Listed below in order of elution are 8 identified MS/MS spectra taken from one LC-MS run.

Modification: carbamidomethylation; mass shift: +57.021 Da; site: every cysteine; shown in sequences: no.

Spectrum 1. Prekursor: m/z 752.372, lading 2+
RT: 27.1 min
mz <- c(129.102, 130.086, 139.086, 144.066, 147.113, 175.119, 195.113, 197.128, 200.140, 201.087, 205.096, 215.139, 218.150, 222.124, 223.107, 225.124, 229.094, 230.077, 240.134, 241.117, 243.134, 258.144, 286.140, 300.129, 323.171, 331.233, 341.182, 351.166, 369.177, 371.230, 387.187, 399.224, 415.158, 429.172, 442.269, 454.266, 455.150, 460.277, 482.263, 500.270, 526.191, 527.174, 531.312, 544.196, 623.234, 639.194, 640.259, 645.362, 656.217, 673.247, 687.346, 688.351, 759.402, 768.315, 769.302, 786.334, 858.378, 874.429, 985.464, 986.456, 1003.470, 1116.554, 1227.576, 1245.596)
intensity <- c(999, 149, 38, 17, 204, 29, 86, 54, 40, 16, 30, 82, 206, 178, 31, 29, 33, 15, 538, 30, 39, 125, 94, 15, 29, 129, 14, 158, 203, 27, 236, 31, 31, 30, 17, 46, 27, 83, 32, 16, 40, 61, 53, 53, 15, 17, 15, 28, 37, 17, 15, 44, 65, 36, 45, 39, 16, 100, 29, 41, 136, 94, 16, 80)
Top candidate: EKEIEDNNAELAK via the M+1 peak
ID confidence: 0.99
Alternatives: none in contention
Assignments: 129.102: y1-H2O; 130.086: y1-NH3; 147.113: y1; 200.140: y2-H2O; 201.087: AE internal; 215.139: EI-CO internal; 218.150: y2; 225.124: EI-H2O internal; 229.094: NN internal; 230.077: DN internal; 240.134: b2-H2O; 241.117: b2-NH3; 243.134: EI internal; 258.144: b2; 300.129: NNA internal; 331.233: y3; 369.177: b3-H2O; 371.230: KEI internal; 387.187: b3; 415.158: DNNA internal; 429.172: NNAE internal; 442.269: y4-H2O; 460.277: y4; 482.263: b4-H2O; 500.270: b4; 531.312: y5; 645.362: y6; 687.346: y12++; 759.402: y7; 858.378: b7; 874.429: y8; 985.464: y9-H2O; 1003.470: y9; 1116.554: y10; 1227.576: y11-H2O; 1245.596: y11

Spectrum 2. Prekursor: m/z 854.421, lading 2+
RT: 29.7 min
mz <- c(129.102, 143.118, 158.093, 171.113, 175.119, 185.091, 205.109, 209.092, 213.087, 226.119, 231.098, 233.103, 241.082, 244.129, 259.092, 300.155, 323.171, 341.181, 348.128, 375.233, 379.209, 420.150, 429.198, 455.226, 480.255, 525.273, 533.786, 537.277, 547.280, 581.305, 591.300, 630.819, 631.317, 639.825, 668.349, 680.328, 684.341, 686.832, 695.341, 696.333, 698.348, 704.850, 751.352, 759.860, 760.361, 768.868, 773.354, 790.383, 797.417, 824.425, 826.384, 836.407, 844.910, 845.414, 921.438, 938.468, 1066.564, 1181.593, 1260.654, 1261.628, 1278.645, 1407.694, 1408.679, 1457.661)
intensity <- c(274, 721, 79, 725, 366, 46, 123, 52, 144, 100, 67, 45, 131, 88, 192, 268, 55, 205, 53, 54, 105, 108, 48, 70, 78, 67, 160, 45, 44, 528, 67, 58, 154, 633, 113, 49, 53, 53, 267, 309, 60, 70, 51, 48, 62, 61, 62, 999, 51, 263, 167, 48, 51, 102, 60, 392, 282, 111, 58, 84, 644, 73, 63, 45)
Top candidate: GLEEPDKNKDTTGFR via the M+1 peak
ID confidence: 0.99
Alternatives: none in contention
Assignments: 143.118: a2; 158.093: y1-NH3; 171.113: b2; 175.119: y1; 185.091: PD-CO internal; 213.087: PD internal; 231.098: EE-CO internal; 241.082: EE-H2O internal; 244.129: DK internal; 259.092: EE internal; 300.155: b3; 341.181: PDK internal; 379.209: y3; 429.198: b4; 455.226: PDKN internal; 480.255: y4; 525.273: y9-NH3++; 533.786: y9++; 581.305: y5; 591.300: y10++; 630.819: y11-H2O++; 631.317: y11-NH3++; 639.825: y11++; 695.341: y12-H2O++; 696.333: y6; 698.348: PDKNKD internal; 759.860: y13-H2O++; 760.361: y13-NH3++; 768.868: y13++; 824.425: y7; 844.910: precursor-H2O++; 845.414: precursor-NH3++; 921.438: y8-NH3; 938.468: y8; 1066.564: y9; 1181.593: y10; 1261.628: y11-NH3; 1278.645: y11; 1407.694: y12

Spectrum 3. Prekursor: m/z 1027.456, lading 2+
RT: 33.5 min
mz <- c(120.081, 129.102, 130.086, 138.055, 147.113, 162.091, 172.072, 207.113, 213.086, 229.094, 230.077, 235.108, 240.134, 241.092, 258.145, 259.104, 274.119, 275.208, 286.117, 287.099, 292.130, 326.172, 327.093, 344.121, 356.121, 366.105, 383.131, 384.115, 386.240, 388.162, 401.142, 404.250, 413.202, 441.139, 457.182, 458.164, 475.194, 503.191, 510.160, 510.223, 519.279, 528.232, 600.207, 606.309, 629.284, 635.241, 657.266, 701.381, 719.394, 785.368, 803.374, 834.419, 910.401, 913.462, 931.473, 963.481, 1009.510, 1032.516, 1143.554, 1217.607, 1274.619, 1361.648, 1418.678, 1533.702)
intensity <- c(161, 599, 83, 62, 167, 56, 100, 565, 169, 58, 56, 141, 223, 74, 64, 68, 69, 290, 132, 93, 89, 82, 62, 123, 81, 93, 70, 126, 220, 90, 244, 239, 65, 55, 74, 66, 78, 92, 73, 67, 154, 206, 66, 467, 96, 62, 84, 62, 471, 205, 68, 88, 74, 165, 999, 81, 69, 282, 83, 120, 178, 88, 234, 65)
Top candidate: SFGGGNDGSGGQTPDLSDEKK via the M+1 peak
ID confidence: 0.85
Alternatives: SFGGGN[+0.9840]DGSGGQTPDLSDEKK (0.15)
Assignments (best match): 120.081: immonium F; 129.102: y1-H2O; 130.086: y1-NH3; 147.113: y1; 172.072: GN internal; 207.113: a2; 213.086: PD internal; 229.094: GGN internal; 230.077: ND internal; 235.108: b2; 240.134: EK-H2O internal; 258.145: EK internal; 259.104: GSGG internal; 274.119: b3-H2O; 275.208: y2; 286.117: GGGN internal; 287.099: GND internal; 292.130: b3; 326.172: PDL internal; 344.121: GGND internal; 386.240: y3-H2O; 388.162: b5-H2O; 404.250: y3; 413.202: PDLS internal; 503.191: b6-NH3; 519.279: y4; 528.232: PDLSD internal; 606.309: y5; 635.241: b7; 701.381: y6-H2O; 719.394: y6; 834.419: y7; 913.462: y8-H2O; 931.473: y8; 1032.516: y9; 1143.554: y10-NH3; 1217.607: y11; 1274.619: y12; 1361.648: y13; 1418.678: y14; 1533.702: y15

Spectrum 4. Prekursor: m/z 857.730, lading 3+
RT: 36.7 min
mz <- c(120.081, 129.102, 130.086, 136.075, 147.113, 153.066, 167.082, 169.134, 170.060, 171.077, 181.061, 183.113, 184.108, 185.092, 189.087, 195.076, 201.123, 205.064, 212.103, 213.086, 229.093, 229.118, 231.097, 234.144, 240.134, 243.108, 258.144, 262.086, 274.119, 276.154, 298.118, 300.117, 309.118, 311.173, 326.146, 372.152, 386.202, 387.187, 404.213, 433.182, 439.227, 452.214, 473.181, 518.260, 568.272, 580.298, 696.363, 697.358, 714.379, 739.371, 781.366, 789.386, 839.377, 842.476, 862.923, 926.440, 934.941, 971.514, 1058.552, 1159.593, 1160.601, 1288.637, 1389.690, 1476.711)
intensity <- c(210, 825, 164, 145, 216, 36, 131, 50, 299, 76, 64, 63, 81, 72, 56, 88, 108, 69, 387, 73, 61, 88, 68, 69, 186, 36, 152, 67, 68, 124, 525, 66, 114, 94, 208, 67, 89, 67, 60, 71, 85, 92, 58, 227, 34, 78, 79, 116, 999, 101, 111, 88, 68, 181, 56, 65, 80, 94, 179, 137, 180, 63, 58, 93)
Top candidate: IDPNNM[+15.9949]GSFTSTETSEKPVNQEK via the M+2 peak
ID confidence: 0.90
Alternatives: none in contention
Assignments: 120.081: immonium F; 129.102: y1-H2O; 130.086: y1-NH3; 147.113: y1; 171.077: TS-H2O internal; 184.108: PN-CO internal; 185.092: DP-CO internal; 189.087: TS internal; 201.123: a2; 205.064: M[+15.9949]G internal; 212.103: PN internal; 213.086: DP internal; 229.093: NN internal; 229.118: b2; 231.097: TE internal; 243.108: NQ internal; 258.144: y2-H2O; 262.086: NM[+15.9949] internal; 276.154: y2; 311.173: PVN internal; 326.146: PNN internal; 372.152: NQE internal; 386.202: y3-H2O; 387.187: y3-NH3; 404.213: y3; 439.227: PVNQ internal; 473.181: PNNM[+15.9949] internal; 518.260: y4; 568.272: PVNQE internal; 580.298: y10++; 696.363: y6-H2O; 697.358: y6-NH3; 714.379: y6; 789.386: y14++; 842.476: y7; 862.923: y15++; 926.440: y17-NH3++; 934.941: y17++; 971.514: y8; 1058.552: y9; 1159.593: y10; 1160.601: y10 M+1; 1288.637: y11; 1389.690: y12; 1476.711: y13

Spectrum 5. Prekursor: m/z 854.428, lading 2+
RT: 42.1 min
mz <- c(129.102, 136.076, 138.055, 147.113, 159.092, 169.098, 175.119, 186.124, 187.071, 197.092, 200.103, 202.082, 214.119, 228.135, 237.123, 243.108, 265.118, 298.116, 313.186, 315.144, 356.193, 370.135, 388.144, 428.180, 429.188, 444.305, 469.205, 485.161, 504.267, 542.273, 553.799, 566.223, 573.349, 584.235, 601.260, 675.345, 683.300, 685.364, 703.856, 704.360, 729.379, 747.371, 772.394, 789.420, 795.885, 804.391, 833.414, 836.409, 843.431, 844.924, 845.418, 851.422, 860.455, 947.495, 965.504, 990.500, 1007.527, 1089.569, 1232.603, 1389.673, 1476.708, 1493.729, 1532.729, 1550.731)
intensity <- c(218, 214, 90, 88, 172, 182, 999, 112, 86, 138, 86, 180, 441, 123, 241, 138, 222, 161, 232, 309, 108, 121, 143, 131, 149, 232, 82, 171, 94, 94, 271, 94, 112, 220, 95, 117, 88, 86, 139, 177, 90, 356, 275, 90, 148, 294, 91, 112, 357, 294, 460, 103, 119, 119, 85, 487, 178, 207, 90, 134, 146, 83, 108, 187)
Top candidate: VNSGGGEVFASEEIRR via the M+1 peak
ID confidence: 0.99
Alternatives: none in contention
Assignments: 175.119: y1; 186.124: a2; 187.071: GE internal; 197.092: b2-NH3; 202.082: NS internal; 214.119: b2; 444.305: y3; 504.267: y8++; 553.799: y9++; 573.349: y4; 584.235: b7-NH3; 601.260: b7; 675.345: y12++; 683.300: b8-NH3; 685.364: y5-NH3; 703.856: y13++; 704.360: y13++ M+1; 747.371: y14++; 772.394: y6-NH3; 789.420: y6; 795.885: y15-NH3++; 804.391: y15++; 843.431: y7-NH3; 844.924: precursor-H2O++; 845.418: precursor-NH3++; 860.455: y7; 990.500: y8-NH3; 1007.527: y8; 1089.569: y9-NH3; 1389.673: y13-NH3; 1476.708: y14-NH3; 1493.729: y14; 1532.729: b15

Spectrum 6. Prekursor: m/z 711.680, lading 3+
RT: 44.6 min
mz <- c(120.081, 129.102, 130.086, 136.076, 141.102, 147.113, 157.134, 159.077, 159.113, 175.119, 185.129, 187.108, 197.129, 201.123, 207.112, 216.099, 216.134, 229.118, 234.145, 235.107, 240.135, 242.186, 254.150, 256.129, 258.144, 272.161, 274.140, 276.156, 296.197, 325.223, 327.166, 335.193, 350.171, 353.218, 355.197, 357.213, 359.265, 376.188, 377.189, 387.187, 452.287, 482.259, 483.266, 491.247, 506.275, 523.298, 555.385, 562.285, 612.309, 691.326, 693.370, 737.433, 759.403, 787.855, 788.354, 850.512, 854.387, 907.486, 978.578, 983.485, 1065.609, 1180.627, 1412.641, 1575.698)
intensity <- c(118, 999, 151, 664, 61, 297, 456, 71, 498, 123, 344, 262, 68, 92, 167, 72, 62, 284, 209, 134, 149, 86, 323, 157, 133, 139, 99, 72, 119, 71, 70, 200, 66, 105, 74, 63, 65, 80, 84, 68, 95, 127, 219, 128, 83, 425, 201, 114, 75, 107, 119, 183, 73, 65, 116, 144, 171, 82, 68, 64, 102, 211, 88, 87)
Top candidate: LASVSVYADDQKYEASQEK via the M+2 peak
ID confidence: 0.99
Alternatives: none in contention
Assignments: 129.102: y1-H2O; 130.086: y1-NH3; 136.076: immonium Y; 147.113: y1; 157.134: a2; 185.129: b2; 254.150: b3-H2O; 256.129: SVS-H2O internal; 258.144: y2-H2O; 272.161: b3; 274.140: SVS internal; 276.156: y2; 350.171: SVY internal; 353.218: b4-H2O; 387.187: y3-NH3; 491.247: y4; 562.285: y5; 691.326: y6; 787.855: y13++; 788.354: y13++ M+1; 854.387: y7

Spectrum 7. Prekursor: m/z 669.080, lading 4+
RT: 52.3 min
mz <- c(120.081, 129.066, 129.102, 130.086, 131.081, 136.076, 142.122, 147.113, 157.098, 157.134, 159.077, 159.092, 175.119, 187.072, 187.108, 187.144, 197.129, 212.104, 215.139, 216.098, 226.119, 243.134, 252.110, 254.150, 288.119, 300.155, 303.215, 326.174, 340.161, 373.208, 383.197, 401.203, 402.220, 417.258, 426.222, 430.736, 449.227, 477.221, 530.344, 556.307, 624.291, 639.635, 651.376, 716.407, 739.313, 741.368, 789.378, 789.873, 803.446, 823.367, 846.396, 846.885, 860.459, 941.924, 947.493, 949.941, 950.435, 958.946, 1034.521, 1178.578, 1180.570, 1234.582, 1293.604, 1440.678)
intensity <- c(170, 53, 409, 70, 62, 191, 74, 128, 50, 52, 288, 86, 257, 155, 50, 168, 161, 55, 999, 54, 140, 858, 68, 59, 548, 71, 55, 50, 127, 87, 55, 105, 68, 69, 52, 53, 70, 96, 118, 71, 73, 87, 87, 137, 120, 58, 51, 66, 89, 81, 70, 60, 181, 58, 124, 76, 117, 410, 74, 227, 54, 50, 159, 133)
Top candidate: IEITGEIPQNHFDGSSSGSGELNKR via the M+1 peak
ID confidence: 0.99
Alternatives: none in contention
Assignments: 120.081: immonium F; 131.081: TG-CO internal; 159.077: TG internal; 175.119: y1; 187.072: GE internal; 215.139: a2; 226.119: PQ internal; 243.134: b2; 252.110: NH internal; 288.119: TGE internal; 300.155: GEI internal; 303.215: y2; 340.161: PQN internal; 401.203: EITG internal; 402.220: y7++; 417.258: y3; 430.736: y8++; 477.221: PQNH internal; 530.344: y4; 624.291: PQNHF internal; 639.635: y18+++; 716.407: y6; 739.313: PQNHFD internal; 789.378: y15++; 789.873: y15++ M+1; 803.446: y7; 846.396: y16++; 860.459: y8; 947.493: y9; 949.941: y18-H2O++; 950.435: y18-NH3++; 958.946: y18++; 1034.521: y10; 1178.578: y12; 1293.604: y13; 1440.678: y14

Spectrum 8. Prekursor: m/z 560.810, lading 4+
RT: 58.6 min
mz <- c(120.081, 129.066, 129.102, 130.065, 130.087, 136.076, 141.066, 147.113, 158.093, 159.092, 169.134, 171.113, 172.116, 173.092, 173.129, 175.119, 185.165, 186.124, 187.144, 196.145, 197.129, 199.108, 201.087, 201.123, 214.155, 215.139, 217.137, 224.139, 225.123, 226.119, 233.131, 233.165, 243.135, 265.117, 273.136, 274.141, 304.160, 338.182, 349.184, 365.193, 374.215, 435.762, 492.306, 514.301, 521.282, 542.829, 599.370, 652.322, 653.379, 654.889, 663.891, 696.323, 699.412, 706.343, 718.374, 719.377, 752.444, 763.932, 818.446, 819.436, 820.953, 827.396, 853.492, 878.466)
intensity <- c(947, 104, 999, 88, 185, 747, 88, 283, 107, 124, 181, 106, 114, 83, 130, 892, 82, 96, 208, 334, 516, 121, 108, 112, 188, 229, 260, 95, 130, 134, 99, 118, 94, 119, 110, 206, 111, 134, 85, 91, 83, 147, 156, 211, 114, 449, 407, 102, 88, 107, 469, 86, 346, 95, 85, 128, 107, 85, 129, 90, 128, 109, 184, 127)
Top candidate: QLGGKDNEAELTLTVRPLER via the M+1 peak
ID confidence: 0.99
Alternatives: none in contention
Assignments: 158.093: y1-NH3; 175.119: y1; 214.155: a2; 224.139: y5+++; 225.123: b2-NH3; 304.160: y2; 338.182: b4-H2O; 435.762: y7++; 492.306: y8++; 514.301: y4; 542.829: y9++; 599.370: y10++; 653.379: y5-NH3; 654.889: y11-H2O++; 663.891: y11++; 696.323: b7-NH3; 699.412: y12++; 752.444: y6-NH3; 763.932: y13++; 820.953: y14++; 853.492: y7-NH3; 878.466: y15++

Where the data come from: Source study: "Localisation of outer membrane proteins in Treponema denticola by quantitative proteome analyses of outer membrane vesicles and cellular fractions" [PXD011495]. Material from Treponema denticola ATCC 35405 was analysed. Conditions of this sample: strain: ATCC 35405. Digestion protease: trypsin. For these measurements the instrument was Q Exactive.